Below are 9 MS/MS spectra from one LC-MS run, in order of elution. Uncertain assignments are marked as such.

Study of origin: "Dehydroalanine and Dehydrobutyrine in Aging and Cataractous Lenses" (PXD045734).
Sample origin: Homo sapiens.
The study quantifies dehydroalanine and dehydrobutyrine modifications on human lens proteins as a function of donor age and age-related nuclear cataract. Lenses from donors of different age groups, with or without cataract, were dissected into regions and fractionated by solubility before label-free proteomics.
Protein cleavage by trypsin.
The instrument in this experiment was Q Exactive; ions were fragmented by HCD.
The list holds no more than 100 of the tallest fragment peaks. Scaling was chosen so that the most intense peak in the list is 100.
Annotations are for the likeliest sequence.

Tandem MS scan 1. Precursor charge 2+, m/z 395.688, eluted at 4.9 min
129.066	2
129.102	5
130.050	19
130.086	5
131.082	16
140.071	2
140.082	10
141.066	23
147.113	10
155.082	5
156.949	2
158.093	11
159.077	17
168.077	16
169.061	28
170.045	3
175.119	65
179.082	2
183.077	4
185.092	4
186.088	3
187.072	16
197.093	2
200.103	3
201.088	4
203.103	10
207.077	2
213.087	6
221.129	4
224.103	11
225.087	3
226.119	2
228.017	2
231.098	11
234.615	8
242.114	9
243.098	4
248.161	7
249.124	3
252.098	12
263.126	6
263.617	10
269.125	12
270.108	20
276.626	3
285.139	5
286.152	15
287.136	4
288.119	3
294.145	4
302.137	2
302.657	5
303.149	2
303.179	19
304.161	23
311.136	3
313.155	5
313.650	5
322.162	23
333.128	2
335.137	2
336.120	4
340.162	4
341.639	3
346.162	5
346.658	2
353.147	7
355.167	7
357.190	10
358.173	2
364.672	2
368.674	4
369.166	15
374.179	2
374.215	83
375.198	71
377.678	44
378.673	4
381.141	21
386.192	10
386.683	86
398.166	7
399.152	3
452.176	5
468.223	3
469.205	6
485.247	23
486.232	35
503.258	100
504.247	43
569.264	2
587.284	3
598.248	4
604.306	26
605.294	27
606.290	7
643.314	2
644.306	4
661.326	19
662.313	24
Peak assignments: 175.119 (y(1) +R), 304.161 (y(2) +Q[+0.9840]), 375.198 (y(3) +A), 504.247 (y(4) +E), 605.294 (y(5) +T), 303.149 (y(5)++), 662.313 (y(6) +G), 186.088 (b(2) +QG), 287.136 (b(3) +T), 286.152 (y(2)-H2O), 357.190 (y(3)-H2O), 358.173 (y(3)-NH3), 486.232 (y(4)-H2O), 587.284 (y(5)-H2O), 294.145 (y(5)-H2O++), 644.306 (y(6)-H2O), 168.077 (b(2)-H2O), 169.061 (b(2)-NH3), 269.125 (b(3)-H2O), 270.108 (b(3)-NH3), 398.166 (b(4)-H2O), 399.152 (b(4)-NH3), 469.205 (b(5)-H2O), 598.248 (b(6)-H2O), 158.093 (a(2)), 386.683 (p-H2O++), 288.119 (int. GTE), 302.137 (int. TEA)
Matches:
1. QGTEAQ[+0.9840]R | 0.50
2. Q[+0.9840]GTEAQR | 0.40
3. QGTEAQR as its M+1 isotope | 0.05

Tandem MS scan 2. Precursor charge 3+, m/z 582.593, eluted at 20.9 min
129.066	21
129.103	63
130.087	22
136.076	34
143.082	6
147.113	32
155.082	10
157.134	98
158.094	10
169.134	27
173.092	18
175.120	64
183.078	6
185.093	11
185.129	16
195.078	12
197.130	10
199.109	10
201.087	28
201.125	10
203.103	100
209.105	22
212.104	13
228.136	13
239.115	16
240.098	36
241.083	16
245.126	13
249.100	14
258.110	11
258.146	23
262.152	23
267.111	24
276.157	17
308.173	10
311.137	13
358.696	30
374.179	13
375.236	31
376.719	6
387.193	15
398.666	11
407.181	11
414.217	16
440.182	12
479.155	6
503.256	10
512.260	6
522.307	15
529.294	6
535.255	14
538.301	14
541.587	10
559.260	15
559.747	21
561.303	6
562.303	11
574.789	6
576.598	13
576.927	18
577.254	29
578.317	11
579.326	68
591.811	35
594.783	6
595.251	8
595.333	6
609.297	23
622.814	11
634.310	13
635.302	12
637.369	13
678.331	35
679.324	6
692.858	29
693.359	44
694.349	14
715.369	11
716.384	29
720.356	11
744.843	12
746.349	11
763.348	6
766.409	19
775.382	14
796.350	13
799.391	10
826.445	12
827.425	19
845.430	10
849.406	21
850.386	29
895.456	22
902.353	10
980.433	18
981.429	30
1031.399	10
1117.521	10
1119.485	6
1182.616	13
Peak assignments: 147.113 (y(1) +K), 276.157 (y(2) +E), 203.103 (y(3)++ +E), 634.310 (y(5) +TQ), 763.348 (y(6) +Q[+0.9840]), 850.386 (y(7) +S), 981.429 (y(8) +M), 559.747 (y(9)++ +H), 744.843 (y(13)++), 258.110 (b(2) +Q[+0.9840]Q), 129.103 (y(1)-H2O), 130.087 (y(1)-NH3), 258.146 (y(2)-H2O), 387.193 (y(3)-H2O), 240.098 (b(2)-H2O), 241.083 (b(2)-NH3), 311.137 (b(3)-H2O), 440.182 (b(4)-H2O), 374.179 (b(7)-H2O++), 576.598 (p-H2O+++), 576.927 (p-NH3+++), 308.173 (int. VAH)
Matches:
1. Q[+0.9840]QAEVAHMSQ[+0.9840]TQEEK | 0.75
2. Q[+0.9840]QAEVAHMSQTQ[+0.9840]EEK | 0.10
3. QQ[+0.9840]AEVAHMSQ[+0.9840]TQEEK | 0.10

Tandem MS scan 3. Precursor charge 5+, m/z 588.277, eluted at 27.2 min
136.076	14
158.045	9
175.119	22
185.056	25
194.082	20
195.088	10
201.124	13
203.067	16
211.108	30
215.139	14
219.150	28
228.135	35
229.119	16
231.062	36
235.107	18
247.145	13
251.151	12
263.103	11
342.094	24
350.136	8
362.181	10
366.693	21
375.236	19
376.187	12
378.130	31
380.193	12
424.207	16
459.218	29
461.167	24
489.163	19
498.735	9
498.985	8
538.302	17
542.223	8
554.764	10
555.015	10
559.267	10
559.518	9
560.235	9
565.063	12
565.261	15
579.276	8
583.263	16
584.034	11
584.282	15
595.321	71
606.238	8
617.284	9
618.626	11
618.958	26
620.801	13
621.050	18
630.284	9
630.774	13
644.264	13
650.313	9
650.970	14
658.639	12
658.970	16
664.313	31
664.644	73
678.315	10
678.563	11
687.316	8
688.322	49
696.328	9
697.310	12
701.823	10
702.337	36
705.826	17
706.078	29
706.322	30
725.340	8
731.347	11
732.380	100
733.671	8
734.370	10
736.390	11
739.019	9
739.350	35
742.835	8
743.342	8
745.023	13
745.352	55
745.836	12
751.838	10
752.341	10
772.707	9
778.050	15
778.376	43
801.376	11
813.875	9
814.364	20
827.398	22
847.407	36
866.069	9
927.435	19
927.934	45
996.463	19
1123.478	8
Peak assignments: 175.119 (y(1) +R), 375.236 (y(3) +IS), 538.302 (y(4) +Y), 595.321 (y(5) +G), 732.380 (y(6) +H), 366.693 (y(6)++), 847.407 (y(7) +D), 424.207 (y(7)++), 688.322 (y(11)++), 459.218 (y(11)+++), 813.875 (y(13)++ +HN), 927.934 (y(15)++ +GK[+43.0058]), 618.958 (y(15)+++), 996.463 (y(16)++ +H), 664.644 (y(16)+++), 702.337 (y(17)+++ +I), 778.376 (y(19)+++ +VE), 827.398 (y(20)+++ +F), 228.135 (b(2) +VQ), 211.108 (b(2)-NH3), 195.088 (int. HG), 201.124 (int. IS), 203.067 (int. DD-CO), 219.150 (int. FV-CO), 229.119 (int. VE), 231.062 (int. DD), 235.107 (int. DF-CO), 247.145 (int. FV), 251.151 (int. IH), 263.103 (int. DF), 362.181 (int. EIH-H2O), 376.187 (int. FVE), 378.130 (int. DDF), 380.193 (int. EIH), 136.076 (imm(Y))
Matches:
1. VQDDFVEIHGK[+43.0058]HNERQDDHGYISR | 0.90

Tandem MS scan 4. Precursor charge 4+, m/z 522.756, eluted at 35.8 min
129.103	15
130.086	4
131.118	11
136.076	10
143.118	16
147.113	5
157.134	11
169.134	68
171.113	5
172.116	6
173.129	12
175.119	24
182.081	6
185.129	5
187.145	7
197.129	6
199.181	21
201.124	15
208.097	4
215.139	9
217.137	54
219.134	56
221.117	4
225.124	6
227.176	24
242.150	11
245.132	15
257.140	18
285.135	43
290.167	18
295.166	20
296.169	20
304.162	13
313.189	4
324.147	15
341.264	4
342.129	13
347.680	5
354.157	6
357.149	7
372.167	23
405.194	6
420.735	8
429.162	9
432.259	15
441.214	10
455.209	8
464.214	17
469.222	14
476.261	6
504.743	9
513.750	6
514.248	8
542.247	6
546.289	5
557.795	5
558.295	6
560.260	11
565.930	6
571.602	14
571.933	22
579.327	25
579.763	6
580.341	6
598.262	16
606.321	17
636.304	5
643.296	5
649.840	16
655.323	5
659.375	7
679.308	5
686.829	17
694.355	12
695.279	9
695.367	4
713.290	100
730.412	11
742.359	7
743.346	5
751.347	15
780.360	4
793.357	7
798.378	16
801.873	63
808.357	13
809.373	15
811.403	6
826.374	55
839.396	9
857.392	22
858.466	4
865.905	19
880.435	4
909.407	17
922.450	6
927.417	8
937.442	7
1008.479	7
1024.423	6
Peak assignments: none
Matches: no confident match

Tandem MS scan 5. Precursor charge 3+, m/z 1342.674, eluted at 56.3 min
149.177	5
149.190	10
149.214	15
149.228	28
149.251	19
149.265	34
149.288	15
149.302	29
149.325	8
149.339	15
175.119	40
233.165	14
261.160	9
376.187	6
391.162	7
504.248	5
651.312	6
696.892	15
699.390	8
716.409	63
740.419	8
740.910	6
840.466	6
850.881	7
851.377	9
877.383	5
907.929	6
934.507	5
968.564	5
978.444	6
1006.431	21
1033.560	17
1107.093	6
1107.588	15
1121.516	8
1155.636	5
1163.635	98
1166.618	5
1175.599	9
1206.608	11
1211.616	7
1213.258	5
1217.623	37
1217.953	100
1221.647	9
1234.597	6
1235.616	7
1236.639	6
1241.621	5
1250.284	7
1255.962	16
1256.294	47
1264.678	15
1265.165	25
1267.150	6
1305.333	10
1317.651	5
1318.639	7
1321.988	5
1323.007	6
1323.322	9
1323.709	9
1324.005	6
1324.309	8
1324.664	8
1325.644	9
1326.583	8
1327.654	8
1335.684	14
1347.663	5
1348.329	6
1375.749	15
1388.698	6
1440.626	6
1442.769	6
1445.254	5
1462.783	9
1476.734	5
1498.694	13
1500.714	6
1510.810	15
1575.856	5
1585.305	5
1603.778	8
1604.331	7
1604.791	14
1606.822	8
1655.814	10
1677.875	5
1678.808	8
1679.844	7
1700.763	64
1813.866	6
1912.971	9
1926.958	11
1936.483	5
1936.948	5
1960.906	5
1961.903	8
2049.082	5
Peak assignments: 175.119 (y(1) +R), 716.409 (y(6)), 696.892 (y(11)++), 740.419 (y(12)++ +S), 840.466 (y(14)++ +SL), 934.507 (y(16)++ +ST), 1033.560 (y(18)++ +PT), 1107.093 (y(19)++ +F), 1163.635 (y(20)++ +L), 1264.678 (y(22)++ +SD), 1217.623 (y(31)+++), 1255.962 (y(32)+++ +D), 261.160 (b(2) +LF), 376.187 (b(3) +D), 504.248 (b(4) +Q), 651.312 (b(5) +F), 1121.516 (b(9)), 1234.597 (b(10) +L), 1347.663 (b(11) +L), 1498.694 (b(12) +E[+21.9819]), 1700.763 (b(14) +SD), 850.881 (b(14)++), 1813.866 (b(15) +L), 1960.906 (b(16) +F), 1655.814 (b(28)++), 699.390 (y(6)-NH3), 968.564 (y(8)-NH3), 1375.749 (y(11)-NH3), 1462.783 (y(12)-NH3), 1575.856 (y(13)-NH3), 2049.082 (y(18)-NH3), 1679.844 (y(29)-NH3++), 233.165 (a(2)), 391.162 (int. FDQ), 851.377 (b(14)++ isotope), 1107.588 (y(19)++ isotope), 1217.953 (y(31)+++ isotope), 1256.294 (y(32)+++ isotope), 1961.903 (b(16) isotope)
Matches:
1. LFDQFFGEHLLESDLFPTSTSLSPFYLRPPSFLR + a sodium ion in place of a proton (+21.982 Da) (site open) | 0.90

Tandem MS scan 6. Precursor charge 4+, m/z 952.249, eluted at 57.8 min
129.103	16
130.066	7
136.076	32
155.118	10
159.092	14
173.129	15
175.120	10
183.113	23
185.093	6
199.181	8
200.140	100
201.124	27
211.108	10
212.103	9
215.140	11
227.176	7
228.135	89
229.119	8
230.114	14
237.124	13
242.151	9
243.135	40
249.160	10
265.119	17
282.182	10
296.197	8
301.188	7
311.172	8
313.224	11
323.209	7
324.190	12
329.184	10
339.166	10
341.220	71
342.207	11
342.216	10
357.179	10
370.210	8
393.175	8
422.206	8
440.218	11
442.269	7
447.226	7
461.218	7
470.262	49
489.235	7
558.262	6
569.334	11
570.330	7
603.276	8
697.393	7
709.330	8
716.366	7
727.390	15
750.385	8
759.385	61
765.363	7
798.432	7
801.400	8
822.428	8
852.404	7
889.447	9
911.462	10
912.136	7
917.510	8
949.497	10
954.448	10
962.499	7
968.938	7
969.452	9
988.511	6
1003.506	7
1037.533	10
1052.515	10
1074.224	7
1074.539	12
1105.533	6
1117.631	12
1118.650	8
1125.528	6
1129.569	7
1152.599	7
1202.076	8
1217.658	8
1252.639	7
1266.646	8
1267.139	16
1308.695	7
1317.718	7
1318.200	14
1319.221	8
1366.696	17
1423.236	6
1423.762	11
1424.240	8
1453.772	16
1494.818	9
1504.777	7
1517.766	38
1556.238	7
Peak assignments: 765.363 (y(6)), 852.404 (y(7) +S), 1052.515 (y(9) +VT), 1252.639 (y(11) +SI), 1517.766 (y(14) +PPA), 759.385 (y(14)++), 968.938 (y(17)++ +HTT[+79.9663]), 1266.646 (y(22)++), 1366.696 (y(24)++ +SI), 911.462 (y(24)+++), 1423.236 (y(25)++ +I), 1504.777 (y(26)++ +Y), 1003.506 (y(26)+++), 228.135 (b(2) +NL), 341.220 (b(3) +L), 470.262 (b(4) +E), 569.334 (b(5) +V), 697.393 (b(6) +Q), 798.432 (b(7) +T), 129.103 (y(1)-H2O), 130.066 (y(2)-NH3++), 889.447 (y(8)-CH4SO), 988.511 (y(9)-CH4SO), 1453.772 (y(14)-CH4SO), 727.390 (y(14)-CH4SO++), 750.385 (y(14)-H2O++), 1217.658 (y(22)-H3PO4++), 1317.718 (y(24)-H3PO4++), 211.108 (b(2)-NH3), 323.209 (b(3)-H2O), 324.190 (b(3)-NH3), 200.140 (a(2)), 313.224 (a(3)), 442.269 (a(4)), 173.129 (int. IS-CO), 183.113 (int. IS-H2O), 199.181 (int. LL-CO), 201.124 (int. IS), 212.103 (int. QT-H2O), 215.140 (int. LE-CO), 227.176 (int. LL), 229.119 (int. EV), 230.114 (int. QT), 237.124 (int. TY-CO), 242.151 (int. LQ), 243.135 (int. LE), 265.119 (int. TY), 311.172 (int. VQT-H2O), 329.184 (int. VQT), 339.166 (int. EVQ-H2O), 357.179 (int. EVQ), 370.210 (int. LQQ), 136.076 (imm(Y)), 1267.139 (y(22)++ isotope)
Matches:
1. NLLEVQTYISILQQIIHTT[+79.9663]PPASIVTSGM[+15.9949]REEK | 0.55
2. NLLEVQTYISILQQIIHT[+79.9663]TPPASIVTSGM[+15.9949]REEK | 0.25
3. NLLEVQTYIS[+79.9663]ILQQIIHTTPPASIVTSGM[+15.9949]REEK | 0.05

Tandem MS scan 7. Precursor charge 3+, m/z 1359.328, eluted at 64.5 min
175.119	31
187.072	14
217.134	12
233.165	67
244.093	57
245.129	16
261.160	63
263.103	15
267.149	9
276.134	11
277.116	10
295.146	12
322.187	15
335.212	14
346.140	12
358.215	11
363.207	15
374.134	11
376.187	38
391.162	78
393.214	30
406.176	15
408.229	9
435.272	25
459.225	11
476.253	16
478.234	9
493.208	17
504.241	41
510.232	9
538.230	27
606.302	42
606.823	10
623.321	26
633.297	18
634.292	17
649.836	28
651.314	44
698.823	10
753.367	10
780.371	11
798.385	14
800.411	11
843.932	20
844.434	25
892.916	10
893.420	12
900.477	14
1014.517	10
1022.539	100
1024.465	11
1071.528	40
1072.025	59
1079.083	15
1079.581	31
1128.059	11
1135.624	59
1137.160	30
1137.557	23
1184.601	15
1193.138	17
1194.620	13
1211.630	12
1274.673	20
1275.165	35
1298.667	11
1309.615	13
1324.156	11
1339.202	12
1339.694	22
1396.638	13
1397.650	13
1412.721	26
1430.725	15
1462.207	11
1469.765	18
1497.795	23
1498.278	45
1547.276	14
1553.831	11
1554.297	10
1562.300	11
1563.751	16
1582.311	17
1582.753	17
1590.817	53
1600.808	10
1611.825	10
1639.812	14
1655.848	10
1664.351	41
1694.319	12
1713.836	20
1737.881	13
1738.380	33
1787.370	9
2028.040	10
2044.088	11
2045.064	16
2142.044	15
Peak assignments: 175.119 (y(1) +R), 322.187 (y(2) +F), 435.272 (y(3) +L), 1309.615 (y(9)), 1396.638 (y(10) +S), 698.823 (y(10)++), 892.916 (y(14)++), 2142.044 (y(17) +PFL), 1071.528 (y(17)++), 1128.059 (y(18)++ +L), 1184.601 (y(19)++ +L), 1639.812 (y(27)++), 261.160 (b(2) +LF), 376.187 (b(3) +D), 504.241 (b(4) +Q), 651.314 (b(5) +F), 798.385 (b(6) +F), 1211.630 (y(9)-H3PO4), 1298.667 (y(10)-H3PO4), 649.836 (y(10)-H3PO4++), 800.411 (y(13)-H3PO4++), 843.932 (y(14)-H3PO4++), 900.477 (y(15)-H3PO4++), 2044.088 (y(17)-H3PO4), 1022.539 (y(17)-H3PO4++), 1079.083 (y(18)-H3PO4++), 1135.624 (y(19)-H3PO4++), 1193.138 (y(20)-H3PO4++), 1274.673 (y(21)-H3PO4++), 1339.202 (y(22)-H3PO4++), 1412.721 (y(23)-H3PO4++), 1497.795 (y(25)-H3PO4++), 1562.300 (y(26)-H3PO4++), 1590.817 (y(27)-H3PO4++), 1664.351 (y(28)-H3PO4++), 633.297 (b(5)-H2O), 634.292 (b(5)-NH3), 780.371 (b(6)-H2O), 233.165 (a(2)), 476.253 (a(4)), 623.321 (a(5)), 187.072 (int. GE), 217.134 (int. PF-CO), 244.093 (int. DQ), 245.129 (int. PF), 263.103 (int. FD), 267.149 (int. FF-CO), 276.134 (int. QF), 277.116 (int. FE), 295.146 (int. FF), 358.215 (int. LPF), 391.162 (int. FDQ), 538.230 (int. FDQF), 844.434 (y(14)-H3PO4++ isotope), 893.420 (y(14)++ isotope), 1072.025 (y(17)++ isotope), 1079.581 (y(18)-H3PO4++ isotope), 1275.165 (y(21)-H3PO4++ isotope), 1339.694 (y(22)-H3PO4++ isotope), 1397.650 (y(10) isotope)
Matches:
1. LFDQFFGEGLFEYDLLPFLSSTISPYYRQS[+79.9663]LFR | 0.75
2. LFDQFFGEGLFEYDLLPFLSSTIS[+79.9663]PYYRQSLFR | 0.20

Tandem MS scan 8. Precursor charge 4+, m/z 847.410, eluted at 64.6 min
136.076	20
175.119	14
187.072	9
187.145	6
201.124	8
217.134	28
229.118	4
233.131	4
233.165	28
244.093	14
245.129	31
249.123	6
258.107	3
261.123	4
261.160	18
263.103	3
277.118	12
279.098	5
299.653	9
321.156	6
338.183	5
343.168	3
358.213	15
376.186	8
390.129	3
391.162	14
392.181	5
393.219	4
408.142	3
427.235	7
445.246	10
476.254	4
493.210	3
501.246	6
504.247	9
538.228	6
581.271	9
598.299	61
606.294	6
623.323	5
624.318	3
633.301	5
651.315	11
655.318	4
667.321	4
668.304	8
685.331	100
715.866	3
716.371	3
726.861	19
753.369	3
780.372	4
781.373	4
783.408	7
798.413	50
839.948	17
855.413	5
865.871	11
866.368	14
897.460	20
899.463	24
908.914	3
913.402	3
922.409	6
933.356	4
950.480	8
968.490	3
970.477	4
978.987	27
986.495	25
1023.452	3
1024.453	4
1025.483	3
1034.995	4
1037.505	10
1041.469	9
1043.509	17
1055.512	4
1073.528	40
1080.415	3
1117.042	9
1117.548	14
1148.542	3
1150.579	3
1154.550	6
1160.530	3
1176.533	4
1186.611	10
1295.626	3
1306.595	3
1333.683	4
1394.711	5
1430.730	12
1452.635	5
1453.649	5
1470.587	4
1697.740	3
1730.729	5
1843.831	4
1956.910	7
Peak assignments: 175.119 (y(1) +R), 338.183 (y(2) +Y), 501.246 (y(3) +Y), 598.299 (y(4) +P), 299.653 (y(4)++), 685.331 (y(5) +S), 343.168 (y(5)++), 798.413 (y(6) +I), 899.463 (y(7) +T), 986.495 (y(8) +S), 1073.528 (y(9) +S), 1186.611 (y(10) +L), 1333.683 (y(11) +F), 1430.730 (y(12) +P), 715.866 (y(12)++), 897.460 (y(15)++ +D[+21.9819]LL), 978.987 (y(16)++ +Y), 1043.509 (y(17)++ +E), 1117.042 (y(18)++ +F), 261.160 (b(2) +LF), 376.186 (b(3) +D), 504.247 (b(4) +Q), 651.315 (b(5) +F), 855.413 (b(7) +FG), 1041.469 (b(9) +EG), 1154.550 (b(10) +L), 1730.729 (b(14)), 1843.831 (b(15) +L), 1956.910 (b(16) +L), 321.156 (y(2)-NH3), 581.271 (y(4)-NH3), 667.321 (y(5)-H2O), 668.304 (y(5)-NH3), 968.490 (y(8)-H2O), 1055.512 (y(9)-H2O), 970.477 (y(16)-NH3++), 1034.995 (y(17)-NH3++), 633.301 (b(5)-H2O), 780.372 (b(6)-H2O), 1023.452 (b(9)-H2O), 1024.453 (b(9)-NH3), 233.165 (a(2)), 476.254 (a(4)), 623.323 (a(5)), 187.072 (int. GE), 201.124 (int. LS), 217.134 (int. PF-CO), 244.093 (int. DQ), 245.129 (int. PF), 249.123 (int. FE-CO), 261.123 (int. PY), 263.103 (int. FD), 277.118 (int. FE), 358.213 (int. LPF), 391.162 (int. FDQ), 445.246 (int. PFLS), 538.228 (int. FDQF), 136.076 (imm(Y)), 716.371 (y(12)++ isotope), 1117.548 (y(18)++ isotope)
Matches:
1. LFDQFFGEGLFEYDLLPFLSSTISPYYR + a sodium ion in place of a proton (+21.982 Da) (site open) | 0.90

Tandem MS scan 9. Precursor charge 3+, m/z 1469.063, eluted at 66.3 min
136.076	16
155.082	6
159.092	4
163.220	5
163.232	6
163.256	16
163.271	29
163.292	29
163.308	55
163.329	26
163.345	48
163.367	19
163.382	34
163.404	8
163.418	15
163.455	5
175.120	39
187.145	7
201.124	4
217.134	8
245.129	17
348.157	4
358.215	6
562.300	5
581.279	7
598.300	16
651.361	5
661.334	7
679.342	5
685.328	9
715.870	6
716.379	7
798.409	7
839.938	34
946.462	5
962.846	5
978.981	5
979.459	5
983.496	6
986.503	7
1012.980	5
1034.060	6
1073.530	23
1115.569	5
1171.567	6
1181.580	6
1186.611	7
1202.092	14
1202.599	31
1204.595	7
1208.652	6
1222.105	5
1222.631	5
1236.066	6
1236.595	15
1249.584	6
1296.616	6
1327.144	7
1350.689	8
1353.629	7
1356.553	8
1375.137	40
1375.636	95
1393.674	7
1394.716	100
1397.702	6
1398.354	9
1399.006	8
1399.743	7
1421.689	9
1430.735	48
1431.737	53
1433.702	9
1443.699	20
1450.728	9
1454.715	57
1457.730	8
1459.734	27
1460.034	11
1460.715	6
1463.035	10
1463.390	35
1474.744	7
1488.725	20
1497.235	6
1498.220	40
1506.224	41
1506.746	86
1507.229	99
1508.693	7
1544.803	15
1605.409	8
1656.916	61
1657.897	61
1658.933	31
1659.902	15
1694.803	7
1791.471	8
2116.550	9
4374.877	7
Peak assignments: 175.120 (y(1) +R), 598.300 (y(4) +PYY), 685.328 (y(5) +S), 798.409 (y(6) +I), 986.503 (y(8) +ST), 1073.530 (y(9) +S), 1186.611 (y(10) +L), 1430.735 (y(12) +PF), 715.870 (y(12)++), 1656.916 (y(14) +LL), 978.981 (y(16)++ +YD[+21.9819]), 1202.092 (y(20)++), 1506.224 (y(25)++), 679.342 (b(6)), 1394.716 (b(12)), 1375.137 (b(23)++), 581.279 (y(4)-NH3), 1433.702 (y(24)-NH3++), 1497.235 (y(25)-H2O++), 661.334 (b(6)-H2O), 1115.569 (b(10)-NH3), 187.145 (a(2)), 1463.035 (p-H2O+++), 1463.390 (p-NH3+++), 348.157 (int. YPS), 358.215 (int. LPF), 716.379 (int. PSRLFD), 136.076 (imm(Y)), 1202.599 (y(20)++ isotope), 1375.636 (b(23)++ isotope), 1431.737 (y(12) isotope)
Matches:
1. TLGPFYPSRLFDQFFGEGLFEYDLLPFLSSTISPYYR plus a sodium ion in place of a proton (+21.982 Da), site not determined | 0.40